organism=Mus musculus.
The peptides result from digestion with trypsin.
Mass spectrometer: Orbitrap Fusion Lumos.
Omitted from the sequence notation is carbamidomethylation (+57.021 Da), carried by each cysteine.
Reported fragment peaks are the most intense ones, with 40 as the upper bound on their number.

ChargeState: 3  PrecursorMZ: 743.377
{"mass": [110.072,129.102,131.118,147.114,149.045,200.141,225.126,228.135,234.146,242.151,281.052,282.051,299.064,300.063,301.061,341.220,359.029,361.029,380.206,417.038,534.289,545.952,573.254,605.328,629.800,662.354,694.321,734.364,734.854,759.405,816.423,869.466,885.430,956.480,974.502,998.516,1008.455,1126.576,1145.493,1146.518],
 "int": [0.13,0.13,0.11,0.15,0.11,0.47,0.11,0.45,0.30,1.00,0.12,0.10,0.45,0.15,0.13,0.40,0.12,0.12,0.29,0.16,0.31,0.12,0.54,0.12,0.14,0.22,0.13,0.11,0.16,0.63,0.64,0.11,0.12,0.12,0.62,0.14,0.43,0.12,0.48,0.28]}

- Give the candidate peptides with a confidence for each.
  LQVAKAEEEQQGTGPGAGTAASK
Assignment confidence: firm, 99%

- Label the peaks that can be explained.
    242.15 b2
  816.42 y10
  759.41 y9
  974.50 y12
  200.14 AK internal
  228.14 QV internal
  341.22 b3
  534.29 y6
  234.15 y2
  380.21 y9++
  662.35 y8
  147.11 y1
  998.52 b9
  129.10 y1-H2O
  605.33 y7
  1126.58 b10
  956.48 y12-H2O
  225.13 b2-NH3
  869.47 b8

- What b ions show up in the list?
  b2, b3, b8, b9 and b10.

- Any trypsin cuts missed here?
  Number missed: 1, directly after K5.

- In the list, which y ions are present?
  y1, y2, y6, y7, y8, y9, y10 and y12.

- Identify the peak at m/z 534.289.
  Assignment for m/z 534.289: y6, i.e. the last 6 residues (GTAASK), charge 1+.